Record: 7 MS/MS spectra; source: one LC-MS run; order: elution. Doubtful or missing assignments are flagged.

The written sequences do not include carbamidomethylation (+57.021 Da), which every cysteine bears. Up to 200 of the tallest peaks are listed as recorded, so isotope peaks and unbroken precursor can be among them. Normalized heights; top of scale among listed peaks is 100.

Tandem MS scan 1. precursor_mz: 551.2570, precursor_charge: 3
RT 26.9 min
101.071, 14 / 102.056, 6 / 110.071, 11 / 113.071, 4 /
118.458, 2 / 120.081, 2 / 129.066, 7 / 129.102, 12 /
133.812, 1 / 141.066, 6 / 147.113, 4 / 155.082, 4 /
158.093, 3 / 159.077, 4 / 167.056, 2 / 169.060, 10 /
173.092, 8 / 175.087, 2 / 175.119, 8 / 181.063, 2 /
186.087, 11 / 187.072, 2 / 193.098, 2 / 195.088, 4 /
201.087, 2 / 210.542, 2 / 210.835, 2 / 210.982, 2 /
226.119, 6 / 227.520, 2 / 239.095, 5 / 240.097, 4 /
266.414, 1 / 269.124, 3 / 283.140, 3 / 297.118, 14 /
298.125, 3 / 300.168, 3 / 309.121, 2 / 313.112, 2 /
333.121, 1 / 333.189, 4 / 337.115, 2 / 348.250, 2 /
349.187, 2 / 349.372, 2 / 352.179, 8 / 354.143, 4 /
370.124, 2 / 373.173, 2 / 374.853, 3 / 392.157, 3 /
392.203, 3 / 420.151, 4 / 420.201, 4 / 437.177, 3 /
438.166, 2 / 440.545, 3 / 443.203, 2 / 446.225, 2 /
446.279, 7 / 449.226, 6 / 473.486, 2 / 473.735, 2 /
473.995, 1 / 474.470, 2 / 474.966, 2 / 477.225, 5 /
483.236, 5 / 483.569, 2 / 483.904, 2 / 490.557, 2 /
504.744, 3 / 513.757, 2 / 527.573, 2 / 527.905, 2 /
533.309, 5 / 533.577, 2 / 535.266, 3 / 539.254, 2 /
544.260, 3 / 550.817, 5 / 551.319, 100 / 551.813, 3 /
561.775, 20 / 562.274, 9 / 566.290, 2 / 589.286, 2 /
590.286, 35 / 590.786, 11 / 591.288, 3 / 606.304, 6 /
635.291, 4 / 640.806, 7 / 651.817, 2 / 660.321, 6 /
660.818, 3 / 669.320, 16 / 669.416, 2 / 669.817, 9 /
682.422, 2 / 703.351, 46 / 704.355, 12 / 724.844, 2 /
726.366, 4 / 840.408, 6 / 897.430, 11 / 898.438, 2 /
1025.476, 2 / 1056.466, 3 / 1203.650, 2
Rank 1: EGQGTGPQGHPAW[Oxidation]SAR
Probability correct: 0.75
Runners-up: none close
Annotation: 101.071 is immonium Q; 102.056 is a1; 110.071 is immonium H; 155.082 is internal-GP; 158.093 is y1-NH3; 159.077 is a2; 169.060 is b2-H2O; 175.119 is y1; 186.087 is internal-GQ; 187.072 is b2; 195.088 is internal-GH; 226.119 is internal-PQ; 283.140 is internal-GPQ; 297.118 is b3-H2O; 333.189 is y3; 352.179 is y6++; 354.143 is b4-H2O; 420.201 is internal-PQGH; 449.226 is y8++; 535.266 is y4; 561.775 is y10++; 562.274 is y10++ isotope; 590.286 is y11++; 590.786 is y11++ isotope; 591.288 is y11++ 2nd isotope; 606.304 is y5; 640.806 is y12++; 660.321 is y13-H2O++; 660.818 is y13-H2O++ isotope; 669.320 is y13++; 669.817 is y13++ isotope; 703.351 is y6; 704.355 is y6 isotope; 724.844 is y14-NH3++; 840.408 is y7; 897.430 is y8; 898.438 is y8 isotope; 1025.476 is y9

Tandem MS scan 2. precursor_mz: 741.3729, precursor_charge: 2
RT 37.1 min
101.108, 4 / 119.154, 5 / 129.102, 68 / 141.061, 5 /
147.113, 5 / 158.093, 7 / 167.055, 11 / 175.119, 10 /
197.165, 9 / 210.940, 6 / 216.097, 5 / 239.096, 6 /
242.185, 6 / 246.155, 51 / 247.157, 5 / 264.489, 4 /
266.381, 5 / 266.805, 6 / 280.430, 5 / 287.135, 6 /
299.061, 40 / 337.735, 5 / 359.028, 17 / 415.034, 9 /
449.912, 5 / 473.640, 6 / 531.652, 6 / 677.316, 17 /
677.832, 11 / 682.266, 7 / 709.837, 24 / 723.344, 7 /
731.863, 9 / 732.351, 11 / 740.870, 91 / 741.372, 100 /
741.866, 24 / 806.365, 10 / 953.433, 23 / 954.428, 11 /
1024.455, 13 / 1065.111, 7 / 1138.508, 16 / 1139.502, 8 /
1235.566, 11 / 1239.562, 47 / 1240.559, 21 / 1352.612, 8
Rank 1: KITNAFENTTDAR at M+1
Probability correct: 0.99
Runners-up: none close
Share of listed intensity explained: 61%
Stretches of unproven order: K1-I2, N8-D11
Annotation: 101.108 is a1; 158.093 is y1-NH3; 175.119 is y1; 216.097 is internal-TN; 242.185 is b2; 246.155 is y2; 247.157 is y2 isotope; 287.135 is internal-TNA; 677.316 is y6; 731.863 is precursor-H2O++; 732.351 is precursor-NH3++; 740.870 is precursor++; 741.372 is precursor++ isotope; 806.365 is y7; 953.433 is y8; 954.428 is y8 isotope; 1024.455 is y9; 1138.508 is y10; 1139.502 is y10 isotope; 1235.566 is b11; 1239.562 is y11; 1240.559 is y11 isotope

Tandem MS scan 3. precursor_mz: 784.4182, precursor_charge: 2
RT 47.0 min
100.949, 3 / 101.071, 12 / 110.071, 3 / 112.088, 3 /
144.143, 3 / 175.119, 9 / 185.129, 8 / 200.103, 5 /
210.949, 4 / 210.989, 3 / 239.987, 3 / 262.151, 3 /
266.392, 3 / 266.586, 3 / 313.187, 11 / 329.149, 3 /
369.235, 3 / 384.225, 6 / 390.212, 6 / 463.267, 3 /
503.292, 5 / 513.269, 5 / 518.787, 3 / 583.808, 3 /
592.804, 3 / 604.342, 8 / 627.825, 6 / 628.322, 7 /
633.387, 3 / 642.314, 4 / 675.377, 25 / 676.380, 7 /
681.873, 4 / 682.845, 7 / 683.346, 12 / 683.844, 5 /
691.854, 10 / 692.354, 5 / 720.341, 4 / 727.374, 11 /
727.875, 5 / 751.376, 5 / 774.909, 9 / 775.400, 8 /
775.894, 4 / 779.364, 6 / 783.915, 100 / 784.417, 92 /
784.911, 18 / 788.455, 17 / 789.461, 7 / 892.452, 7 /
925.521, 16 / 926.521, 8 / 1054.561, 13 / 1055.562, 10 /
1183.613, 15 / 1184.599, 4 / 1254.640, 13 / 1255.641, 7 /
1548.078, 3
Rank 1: LAQAEEHLATLQSR at M+1
Probability correct: 0.99
Runners-up: none close
Share of listed intensity explained: 87%
Stretches of unproven order: none
Annotation: 101.071 is immonium Q; 110.071 is immonium H; 112.088 is immonium R-NH3; 175.119 is y1; 185.129 is b2; 200.103 is internal-AQ; 262.151 is y2; 313.187 is b3; 384.225 is b4; 390.212 is y3; 463.267 is y8++; 503.292 is y4; 513.269 is b5; 604.342 is y5; 627.825 is y11++; 628.322 is y11++ isotope; 642.314 is b6; 675.377 is y6; 676.380 is y6 isotope; 682.845 is y12-H2O++; 683.346 is y12-NH3++; 683.844 is y12-NH3++ isotope; 691.854 is y12++; 692.354 is y12++ isotope; 727.374 is y13++; 727.875 is y13++ isotope; 751.376 is a7; 774.909 is precursor-H2O++; 775.400 is precursor-NH3++; 779.364 is b7; 783.915 is precursor++; 784.417 is precursor++ isotope; 788.455 is y7; 789.461 is y7 isotope; 892.452 is b8; 925.521 is y8; 926.521 is y8 isotope; 1054.561 is y9; 1055.562 is y9 isotope; 1183.613 is y10; 1254.640 is y11; 1255.641 is y11 isotope

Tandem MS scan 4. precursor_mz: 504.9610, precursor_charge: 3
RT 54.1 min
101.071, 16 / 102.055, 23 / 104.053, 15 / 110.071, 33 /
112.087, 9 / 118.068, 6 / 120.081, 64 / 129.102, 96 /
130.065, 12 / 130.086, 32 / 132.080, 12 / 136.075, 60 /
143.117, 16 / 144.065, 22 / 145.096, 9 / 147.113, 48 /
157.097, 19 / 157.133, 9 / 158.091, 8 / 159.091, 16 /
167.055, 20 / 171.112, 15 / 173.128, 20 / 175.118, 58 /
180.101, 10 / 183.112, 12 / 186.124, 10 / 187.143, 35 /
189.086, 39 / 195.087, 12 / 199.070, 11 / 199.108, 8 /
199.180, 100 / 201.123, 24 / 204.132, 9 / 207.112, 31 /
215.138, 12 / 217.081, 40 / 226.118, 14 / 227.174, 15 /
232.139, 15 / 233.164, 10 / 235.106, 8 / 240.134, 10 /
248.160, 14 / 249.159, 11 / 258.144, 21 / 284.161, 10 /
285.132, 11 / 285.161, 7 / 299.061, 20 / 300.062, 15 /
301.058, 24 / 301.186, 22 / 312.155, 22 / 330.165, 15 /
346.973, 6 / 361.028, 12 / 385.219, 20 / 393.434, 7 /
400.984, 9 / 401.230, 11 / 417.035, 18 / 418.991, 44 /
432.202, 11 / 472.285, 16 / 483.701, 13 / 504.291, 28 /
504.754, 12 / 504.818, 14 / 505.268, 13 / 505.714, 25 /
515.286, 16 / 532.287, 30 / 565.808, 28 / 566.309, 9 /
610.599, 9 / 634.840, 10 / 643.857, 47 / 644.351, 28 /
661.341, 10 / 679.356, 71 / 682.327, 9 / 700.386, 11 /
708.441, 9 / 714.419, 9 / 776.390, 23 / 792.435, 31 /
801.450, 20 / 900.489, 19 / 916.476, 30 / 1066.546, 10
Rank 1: IIGVTIDSGGKP[Oxidation]ALR
Probability correct: 0.70
Runners-up: none close
Annotation: 112.087 is immonium R-NH3; 158.091 is y1-NH3; 175.118 is y1; 199.180 is a2; 227.174 is b2; 240.134 is internal-GVT-H2O; 258.144 is internal-GVT; 312.155 is internal-TID-H2O; 330.165 is internal-TID; 401.230 is y8++; 472.285 is y4; 515.286 is y10++; 565.808 is y11++; 566.309 is y11++ isotope; 634.840 is y13-H2O++; 643.857 is y13++; 700.386 is y14++; 714.419 is y7; 801.450 is y8; 916.476 is y9

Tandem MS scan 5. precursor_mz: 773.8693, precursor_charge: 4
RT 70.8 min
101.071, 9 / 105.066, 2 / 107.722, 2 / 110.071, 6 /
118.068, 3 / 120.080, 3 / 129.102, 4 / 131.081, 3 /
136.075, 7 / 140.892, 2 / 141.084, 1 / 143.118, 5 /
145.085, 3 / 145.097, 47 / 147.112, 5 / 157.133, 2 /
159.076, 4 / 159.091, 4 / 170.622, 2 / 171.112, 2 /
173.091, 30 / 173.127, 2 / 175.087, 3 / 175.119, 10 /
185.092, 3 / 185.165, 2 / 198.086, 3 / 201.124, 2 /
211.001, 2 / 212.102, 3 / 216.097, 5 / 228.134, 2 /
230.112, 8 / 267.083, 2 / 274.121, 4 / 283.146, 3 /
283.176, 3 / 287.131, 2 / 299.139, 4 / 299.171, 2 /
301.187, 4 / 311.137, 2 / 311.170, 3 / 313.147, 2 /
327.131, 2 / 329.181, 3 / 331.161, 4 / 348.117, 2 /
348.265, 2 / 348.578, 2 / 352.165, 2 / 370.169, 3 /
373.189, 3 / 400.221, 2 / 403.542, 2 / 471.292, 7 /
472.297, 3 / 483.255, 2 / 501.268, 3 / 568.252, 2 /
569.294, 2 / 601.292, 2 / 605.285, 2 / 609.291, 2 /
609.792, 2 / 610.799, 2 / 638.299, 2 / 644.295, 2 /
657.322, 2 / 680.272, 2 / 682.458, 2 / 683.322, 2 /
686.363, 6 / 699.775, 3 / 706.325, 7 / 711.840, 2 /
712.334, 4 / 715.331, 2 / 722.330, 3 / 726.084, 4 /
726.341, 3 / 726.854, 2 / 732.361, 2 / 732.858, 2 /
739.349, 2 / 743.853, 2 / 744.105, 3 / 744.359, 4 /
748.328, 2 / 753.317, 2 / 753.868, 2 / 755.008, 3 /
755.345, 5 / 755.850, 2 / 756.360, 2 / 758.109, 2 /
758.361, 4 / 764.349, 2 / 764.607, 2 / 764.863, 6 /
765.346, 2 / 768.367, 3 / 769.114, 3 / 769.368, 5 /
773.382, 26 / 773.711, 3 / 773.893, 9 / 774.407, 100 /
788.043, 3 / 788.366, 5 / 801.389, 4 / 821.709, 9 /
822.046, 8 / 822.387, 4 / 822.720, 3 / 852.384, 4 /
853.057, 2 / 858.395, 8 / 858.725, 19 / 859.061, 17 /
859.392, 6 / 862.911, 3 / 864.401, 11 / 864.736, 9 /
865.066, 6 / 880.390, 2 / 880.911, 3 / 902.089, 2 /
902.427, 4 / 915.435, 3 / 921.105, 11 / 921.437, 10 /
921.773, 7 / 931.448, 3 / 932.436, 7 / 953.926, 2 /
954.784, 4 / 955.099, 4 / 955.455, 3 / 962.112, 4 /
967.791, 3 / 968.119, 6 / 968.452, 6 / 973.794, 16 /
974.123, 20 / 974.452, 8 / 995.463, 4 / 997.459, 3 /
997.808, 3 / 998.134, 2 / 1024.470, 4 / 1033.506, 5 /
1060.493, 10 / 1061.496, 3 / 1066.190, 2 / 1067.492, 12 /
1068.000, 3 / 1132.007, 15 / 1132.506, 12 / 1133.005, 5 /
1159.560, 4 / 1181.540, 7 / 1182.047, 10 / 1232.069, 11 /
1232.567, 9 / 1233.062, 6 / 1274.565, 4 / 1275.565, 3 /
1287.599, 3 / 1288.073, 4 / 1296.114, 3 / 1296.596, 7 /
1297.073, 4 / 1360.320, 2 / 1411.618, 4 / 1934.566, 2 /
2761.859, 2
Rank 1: TAGTGIQTVESGHQDVVHDVQMDYYGKR at M+1
Probability correct: 0.98
Runners-up: none close
Share of listed intensity explained: 51%
Stretches of unproven order: S11-G12, H13-Q14, D15-V17, Y24-K27
Annotation: 101.071 is immonium Q; 110.071 is immonium H; 131.081 is internal-GT-CO; 136.075 is immonium Y; 143.118 is internal-GI-CO; 145.097 is a2; 159.076 is internal-GT; 171.112 is internal-GI; 173.091 is b2; 173.127 is internal-TV-CO; 175.119 is y1; 198.086 is internal-GTG-H2O; 201.124 is internal-TV; 212.102 is b3-H2O; 216.097 is internal-GTG; 228.134 is internal-VQ; 230.112 is b3; 299.139 is internal-YY-CO; 299.171 is internal-GIQ; 311.170 is internal-QTV-H2O; 313.147 is b4-H2O; 327.131 is internal-YY; 329.181 is internal-QTV; 331.161 is b4; 370.169 is b5-H2O; 400.221 is internal-TGIQ; 483.255 is b6-H2O; 501.268 is b6; 686.363 is y5; 706.325 is y11++; 755.008 is y19+++; 755.345 is y19+++ isotope; 764.349 is b22+++; 769.114 is precursor-H2O++++; 769.368 is precursor-NH3++++; 788.043 is y20+++; 801.389 is y6; 821.709 is y21+++; 822.046 is y21+++ isotope; 822.387 is y21+++ 2nd isotope; 822.720 is y21+++ 3rd isotope; 862.911 is y14++; 864.401 is y22+++; 864.736 is y22+++ isotope; 865.066 is y22+++ 2nd isotope; 902.089 is y23+++; 902.427 is y23+++ isotope; 921.105 is y24+++; 921.437 is y24+++ isotope; 921.773 is y24+++ 2nd isotope; 932.436 is y7; 954.784 is y25+++; 973.794 is y26+++; 974.123 is y26+++ isotope; 974.452 is y26+++ 2nd isotope; 995.463 is y16++; 997.459 is y27+++; 1060.493 is y8; 1061.496 is y8 isotope; 1067.492 is y18++; 1068.000 is y18++ isotope; 1132.007 is y19++; 1132.506 is y19++ isotope; 1133.005 is y19++ 2nd isotope; 1159.560 is y9; 1181.540 is y20++; 1182.047 is y20++ isotope; 1232.069 is y21++; 1232.567 is y21++ isotope; 1233.062 is y21++ 2nd isotope; 1274.565 is y10; 1275.565 is y10 isotope; 1287.599 is y22-NH3++; 1296.114 is y22++; 1411.618 is y11

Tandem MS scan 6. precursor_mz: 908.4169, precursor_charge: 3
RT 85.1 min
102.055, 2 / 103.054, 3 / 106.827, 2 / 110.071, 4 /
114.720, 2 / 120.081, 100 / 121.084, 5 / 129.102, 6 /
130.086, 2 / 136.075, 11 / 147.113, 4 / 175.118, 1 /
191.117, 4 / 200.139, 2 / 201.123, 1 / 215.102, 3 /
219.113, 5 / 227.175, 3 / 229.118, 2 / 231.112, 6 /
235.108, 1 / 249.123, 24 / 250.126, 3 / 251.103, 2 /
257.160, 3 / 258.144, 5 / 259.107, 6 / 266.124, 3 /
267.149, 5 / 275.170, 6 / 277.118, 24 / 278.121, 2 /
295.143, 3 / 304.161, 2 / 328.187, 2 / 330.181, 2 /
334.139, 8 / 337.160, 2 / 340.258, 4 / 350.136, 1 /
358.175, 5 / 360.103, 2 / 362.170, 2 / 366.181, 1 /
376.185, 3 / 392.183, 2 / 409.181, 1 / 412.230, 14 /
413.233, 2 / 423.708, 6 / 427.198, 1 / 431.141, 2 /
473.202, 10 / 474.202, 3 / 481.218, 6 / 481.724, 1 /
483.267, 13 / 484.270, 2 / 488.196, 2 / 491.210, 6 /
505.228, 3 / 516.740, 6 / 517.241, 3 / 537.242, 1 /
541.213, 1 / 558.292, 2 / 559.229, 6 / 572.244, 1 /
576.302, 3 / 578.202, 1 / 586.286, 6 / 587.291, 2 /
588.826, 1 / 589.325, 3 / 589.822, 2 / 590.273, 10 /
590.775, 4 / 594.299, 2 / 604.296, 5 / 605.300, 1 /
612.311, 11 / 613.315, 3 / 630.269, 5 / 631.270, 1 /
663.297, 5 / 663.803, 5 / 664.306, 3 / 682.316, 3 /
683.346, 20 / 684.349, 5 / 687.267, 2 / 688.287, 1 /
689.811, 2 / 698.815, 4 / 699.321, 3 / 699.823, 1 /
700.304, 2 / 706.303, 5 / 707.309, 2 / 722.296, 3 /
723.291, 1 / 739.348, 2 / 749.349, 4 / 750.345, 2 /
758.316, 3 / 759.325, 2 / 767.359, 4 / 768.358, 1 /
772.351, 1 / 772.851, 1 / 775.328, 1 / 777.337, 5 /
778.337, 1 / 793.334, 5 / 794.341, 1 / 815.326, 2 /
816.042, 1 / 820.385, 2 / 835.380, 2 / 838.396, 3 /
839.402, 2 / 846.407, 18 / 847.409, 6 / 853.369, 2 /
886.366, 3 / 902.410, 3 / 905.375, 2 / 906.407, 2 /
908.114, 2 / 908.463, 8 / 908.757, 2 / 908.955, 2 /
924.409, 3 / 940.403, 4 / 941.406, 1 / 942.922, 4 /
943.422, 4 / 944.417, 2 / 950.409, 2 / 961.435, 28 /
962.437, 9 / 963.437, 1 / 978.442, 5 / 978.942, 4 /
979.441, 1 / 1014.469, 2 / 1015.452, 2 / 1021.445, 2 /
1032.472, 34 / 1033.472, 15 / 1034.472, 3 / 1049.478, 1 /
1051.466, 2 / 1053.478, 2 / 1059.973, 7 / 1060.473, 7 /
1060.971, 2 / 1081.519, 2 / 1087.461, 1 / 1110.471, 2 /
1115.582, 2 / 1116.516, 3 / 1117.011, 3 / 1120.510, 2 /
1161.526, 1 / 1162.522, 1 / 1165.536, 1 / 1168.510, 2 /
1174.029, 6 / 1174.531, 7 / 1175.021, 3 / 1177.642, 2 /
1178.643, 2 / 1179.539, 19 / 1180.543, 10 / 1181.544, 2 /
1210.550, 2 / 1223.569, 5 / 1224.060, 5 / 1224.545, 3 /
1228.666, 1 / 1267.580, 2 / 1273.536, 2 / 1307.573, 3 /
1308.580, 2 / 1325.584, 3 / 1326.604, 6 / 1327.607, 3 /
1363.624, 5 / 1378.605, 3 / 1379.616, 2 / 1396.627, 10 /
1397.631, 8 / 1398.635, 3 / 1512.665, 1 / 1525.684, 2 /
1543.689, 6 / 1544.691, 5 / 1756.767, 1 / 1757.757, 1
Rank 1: EFVDLYAKDEDAFFADYAEAHQK at M+1
Probability correct: 0.99
Runners-up: none close
Share of listed intensity explained: 81%
Stretches of unproven order: E1-F2, K8-D9
Annotation: 102.055 is a1; 110.071 is immonium H; 120.081 is immonium F; 121.084 is immonium F isotope; 129.102 is y1-H2O; 130.086 is y1-NH3; 136.075 is immonium Y; 147.113 is y1; 191.117 is internal-AF-CO; 200.139 is internal-AK; 201.123 is internal-DL-CO; 215.102 is internal-VD; 219.113 is internal-AF; 229.118 is internal-DL; 235.108 is internal-YA; 249.123 is a2; 250.126 is a2 isotope; 257.160 is y2-H2O; 258.144 is y2-NH3; 259.107 is b2-H2O; 266.124 is internal-HQ; 267.149 is internal-FF-CO; 275.170 is y2; 277.118 is b2; 278.121 is b2 isotope; 295.143 is internal-FF; 328.187 is internal-VDL; 334.139 is internal-DAF; 337.160 is internal-AHQ; 350.136 is internal-ADY; 358.175 is b3-H2O; 360.103 is internal-DED; 362.170 is internal-FVD; 366.181 is internal-AFF; 376.185 is b3; 392.183 is internal-DLY; 409.181 is internal-AEAH; 412.230 is y3; 413.233 is y3 isotope; 423.708 is y7++; 431.141 is internal-DEDA; 473.202 is b4-H2O; 474.202 is b4-H2O isotope; 481.218 is y8++; 481.724 is y8++ isotope; 483.267 is y4; 484.270 is y4 isotope; 488.196 is internal-KDED; 491.210 is b4; 516.740 is y9++; 517.241 is y9++ isotope; 576.302 is a5; 586.286 is b5-H2O; 587.291 is b5-H2O isotope; 590.273 is y10++; 590.775 is y10++ isotope; 594.299 is y5-H2O; 604.296 is b5; 605.300 is b5 isotope; 612.311 is y5; 613.315 is y5 isotope; 663.297 is b11++; 663.803 is y11++; 664.306 is y11++ isotope; 683.346 is y6; 684.349 is y6 isotope; 689.811 is b12-H2O++; 698.815 is b12++; 699.321 is b12++ isotope; 699.823 is b12++ 2nd isotope; 749.349 is b6-H2O; 767.359 is b6; 768.358 is b6 isotope; 772.351 is b13++; 772.851 is b13++ isotope; 816.042 is y21+++; 820.385 is b7-H2O; 838.396 is b7; 839.402 is b7 isotope; 846.407 is y7; 847.409 is y7 isotope; 902.410 is precursor-NH3+++; 942.922 is y16++; 943.422 is y16++ isotope; 961.435 is y8; 962.437 is y8 isotope; 963.437 is y8 2nd isotope; 978.442 is y17++; 978.942 is y17++ isotope; 979.441 is y17++ 2nd isotope; 1014.469 is y9-H2O; 1015.452 is y9-NH3; 1032.472 is y9; 1033.472 is y9 isotope; 1034.472 is y9 2nd isotope; 1051.466 is y18-NH3++; 1059.973 is y18++; 1060.473 is y18++ isotope; 1060.971 is y18++ 2nd isotope; 1081.519 is b9; 1116.516 is y19++; 1117.011 is y19++ isotope; 1161.526 is y10-H2O; 1162.522 is y10-NH3; 1174.029 is y20++; 1174.531 is y20++ isotope; 1179.539 is y10; 1180.543 is y10 isotope; 1181.544 is y10 2nd isotope; 1210.550 is b10; 1223.569 is y21++; 1224.060 is y21++ isotope; 1224.545 is b21++; 1307.573 is b11-H2O; 1308.580 is b11-H2O isotope; 1325.584 is b11; 1326.604 is y11; 1327.607 is y11 isotope; 1378.605 is b12-H2O; 1379.616 is b12-H2O isotope; 1396.627 is b12; 1397.631 is b12 isotope; 1398.635 is b12 2nd isotope; 1512.665 is y13; 1525.684 is b13-H2O; 1543.689 is b13; 1544.691 is b13 isotope

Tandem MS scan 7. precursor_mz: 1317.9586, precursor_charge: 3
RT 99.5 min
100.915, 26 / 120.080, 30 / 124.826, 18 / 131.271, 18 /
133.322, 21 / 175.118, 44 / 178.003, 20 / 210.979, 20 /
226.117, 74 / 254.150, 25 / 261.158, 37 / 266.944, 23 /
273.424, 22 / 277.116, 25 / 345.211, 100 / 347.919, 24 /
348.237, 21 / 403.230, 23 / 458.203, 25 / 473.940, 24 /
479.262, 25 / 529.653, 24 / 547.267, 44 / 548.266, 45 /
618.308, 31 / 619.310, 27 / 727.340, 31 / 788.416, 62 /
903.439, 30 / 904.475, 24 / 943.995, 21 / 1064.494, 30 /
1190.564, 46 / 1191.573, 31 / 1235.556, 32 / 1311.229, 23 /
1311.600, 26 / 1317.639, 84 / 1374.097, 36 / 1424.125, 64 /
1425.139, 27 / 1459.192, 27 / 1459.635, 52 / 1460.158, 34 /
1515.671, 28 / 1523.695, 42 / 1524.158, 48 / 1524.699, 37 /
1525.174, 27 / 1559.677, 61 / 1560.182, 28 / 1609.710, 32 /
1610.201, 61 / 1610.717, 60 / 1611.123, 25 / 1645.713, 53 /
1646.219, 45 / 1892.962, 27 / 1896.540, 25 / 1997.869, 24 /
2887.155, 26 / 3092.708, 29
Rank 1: IFESALATAEATFQ[Deamidated]NLDSSEISLTDVSHYFDSDPTK at M+1
Probability correct: 0.45
Runners-up: IFESALATAEATFQNLDSSEISLTDVSHYFDSDPTK at M+2 (prob. 0.25); IFESALATAEATFQN[Deamidated]LDSSEISLTDVSHYFDSDPTK at M+1 (prob. 0.15)
Annotation for the leading candidate: 120.080 is immonium F; 261.158 is b2; 345.211 is y3; 547.267 is y5; 548.266 is b5; 904.475 is b9; 1064.494 is y19++; 1235.556 is y22++; 1311.600 is precursor-H2O+++; 1424.125 is y25++; 1459.635 is y26++; 1515.671 is y27-NH3++; 1524.158 is y27++; 1559.677 is y28++; 1560.182 is y28++ isotope; 1645.713 is y30++; 1646.219 is y30++ isotope

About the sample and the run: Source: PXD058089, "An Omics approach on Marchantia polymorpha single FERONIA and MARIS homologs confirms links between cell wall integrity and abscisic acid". Source species: Marchantia polymorpha. Recorded for this sample: run type: fraction series; material: thallus with rhizoids; pooled conditions: Tak-1, Tak-2, Mpfer-1, Mpmri-1; extract: strong cation exchange fractionation; fraction: SCX fraction 8. Proteins were digested with trypsin. Measured on Q Exactive Plus (HCD).